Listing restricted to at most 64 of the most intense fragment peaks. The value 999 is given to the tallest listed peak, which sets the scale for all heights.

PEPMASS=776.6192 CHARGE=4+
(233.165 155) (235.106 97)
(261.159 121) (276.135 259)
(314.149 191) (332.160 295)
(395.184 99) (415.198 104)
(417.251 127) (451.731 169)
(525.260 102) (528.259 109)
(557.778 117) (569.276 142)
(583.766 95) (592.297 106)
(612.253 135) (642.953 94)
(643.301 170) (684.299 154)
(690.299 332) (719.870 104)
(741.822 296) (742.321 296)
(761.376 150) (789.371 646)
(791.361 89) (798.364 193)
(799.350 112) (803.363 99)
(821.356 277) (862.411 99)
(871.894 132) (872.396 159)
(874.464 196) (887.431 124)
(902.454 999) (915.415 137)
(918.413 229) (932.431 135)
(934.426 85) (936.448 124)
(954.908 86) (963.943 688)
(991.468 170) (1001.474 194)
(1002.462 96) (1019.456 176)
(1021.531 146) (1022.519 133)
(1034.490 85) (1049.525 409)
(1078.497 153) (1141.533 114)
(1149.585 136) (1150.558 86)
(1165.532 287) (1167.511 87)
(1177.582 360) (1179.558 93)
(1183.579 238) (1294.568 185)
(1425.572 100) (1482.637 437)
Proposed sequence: FRC(+57.02)PEVLFQPSFIGMESSGIHDC(+71.04)TFK [moderate]
Peaks accounted for:
* 569.276 = y4+
* 684.299 = y5+
* 821.356 = y6+
* 991.468 = y8+
* 1078.497 = y9+
* 1165.532 = y10+
* 1294.568 = y11+
* 1482.637 = y13+
* 741.822 = y13++
* 798.364 = y14++
* 871.894 = y15++
* 915.415 = y16++
* 963.943 = y17++
* 690.299 = b5+
* 789.371 = b6+
* 395.184 = b6++
* 902.454 = b7+
* 451.731 = b7++
* 1049.525 = b8+
* 525.260 = b8++
* 1177.582 = b9+
* 276.135 = y4-H2O++
* 1019.456 = y18-NH3++
* 761.376 = a6+
* 874.464 = a7+
* 1021.531 = a8+
* 1149.585 = a9+
* 233.165 = internal LF-CO
* 235.106 = internal SF
* 261.159 = internal LF
* 314.149 = internal PSF-H2O
* 332.160 = internal PSF
* 742.321 = y13++ isotope
* 872.396 = y15++ isotope

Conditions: Sampled organism(s): Ectocarpus siliculosus. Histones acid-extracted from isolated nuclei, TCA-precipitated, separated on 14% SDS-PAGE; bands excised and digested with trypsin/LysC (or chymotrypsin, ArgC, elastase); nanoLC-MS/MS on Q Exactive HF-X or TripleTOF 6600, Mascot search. The sample: strain: Ec32; material: histones from isolated nuclei; extract: acid-extracted histones, SDS-PAGE gel band, protease digest. Proteins were digested with trypsin. MS/MS on Q Exactive HF-X, fragmentation by HCD.